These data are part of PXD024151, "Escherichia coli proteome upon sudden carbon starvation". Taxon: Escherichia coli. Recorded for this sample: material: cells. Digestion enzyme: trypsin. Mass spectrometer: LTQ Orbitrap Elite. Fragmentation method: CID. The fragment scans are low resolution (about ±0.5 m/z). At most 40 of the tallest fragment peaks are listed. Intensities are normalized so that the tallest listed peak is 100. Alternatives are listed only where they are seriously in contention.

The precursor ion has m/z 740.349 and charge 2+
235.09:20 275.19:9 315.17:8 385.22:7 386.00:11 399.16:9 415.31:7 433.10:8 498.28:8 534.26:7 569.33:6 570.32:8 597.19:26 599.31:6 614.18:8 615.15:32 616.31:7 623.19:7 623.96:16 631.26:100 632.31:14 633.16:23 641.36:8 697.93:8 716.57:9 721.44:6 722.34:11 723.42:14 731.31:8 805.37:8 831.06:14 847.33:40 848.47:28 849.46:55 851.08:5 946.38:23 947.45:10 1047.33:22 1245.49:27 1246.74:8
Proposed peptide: M[Oxidation]SPTTVTDPMQQK (almost certain)
Share of listed intensity explained: 64%
Protein: Membrane protein insertase YidC (yidC, P65625)
Species: Escherichia coli
Neutral mass: 1478.683 Da
What each peak is: 631.26 -> y5, 849.46 -> b8, 847.33 -> y7, 615.15 -> b6-H2O, 1245.49 -> y11, 946.38 -> y8 or b9, 633.16 -> b6, 1047.33 -> y9, 235.09 -> b2, 632.31 -> y5 13C, 386.00 -> y3-NH3, 275.19 -> y2, 433.10 -> b4, 731.31 -> p-H2O++, 385.22 -> y3-H2O, 616.31 -> b6-H2O 13C, 623.19 -> y11++